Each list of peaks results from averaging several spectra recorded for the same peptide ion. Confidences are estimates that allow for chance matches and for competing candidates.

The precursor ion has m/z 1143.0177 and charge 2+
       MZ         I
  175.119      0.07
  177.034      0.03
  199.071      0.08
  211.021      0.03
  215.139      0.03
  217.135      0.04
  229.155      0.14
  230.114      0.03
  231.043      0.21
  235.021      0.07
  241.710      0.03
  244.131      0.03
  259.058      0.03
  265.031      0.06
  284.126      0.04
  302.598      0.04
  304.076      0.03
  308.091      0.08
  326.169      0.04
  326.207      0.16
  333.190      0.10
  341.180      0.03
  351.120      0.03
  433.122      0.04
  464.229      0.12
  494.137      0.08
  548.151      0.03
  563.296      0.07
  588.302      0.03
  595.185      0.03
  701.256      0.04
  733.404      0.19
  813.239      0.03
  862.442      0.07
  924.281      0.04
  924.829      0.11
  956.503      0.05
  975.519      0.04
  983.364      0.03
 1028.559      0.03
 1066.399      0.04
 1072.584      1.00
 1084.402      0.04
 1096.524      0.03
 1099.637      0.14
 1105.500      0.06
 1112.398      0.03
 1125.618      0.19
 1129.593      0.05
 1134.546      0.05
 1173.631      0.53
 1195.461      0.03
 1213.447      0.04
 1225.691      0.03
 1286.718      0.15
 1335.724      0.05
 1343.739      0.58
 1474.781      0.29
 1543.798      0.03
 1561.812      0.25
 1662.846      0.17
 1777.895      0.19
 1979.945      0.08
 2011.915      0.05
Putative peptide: C[+305.0682]VDTSMGLTPLEGLVMGTR, high
Mods: glutathionylation on C1
Monoisotopic mass: 2284.0208 Da
Matched intensity: 63%
Backbone bonds with an ion: 15 of 18
Fragment matches:
1072.584,y10
1343.739,y13
1173.631,y11
1474.781,y14
1561.812,y15
1777.895,y17
733.404,y7
1662.846,y16
1286.718,y12
464.229,y4
333.190,y3
862.442,y8
563.296,y5
175.119,y1
1084.402,a8
975.519,y9
924.281,b6-18
1213.447,b9
215.139,internal LT
595.185,a3
1112.398,b8
1543.798,y15-18
1195.461,b9-18

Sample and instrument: The sample originates from Escherichia coli. Fragmentation used: HCD.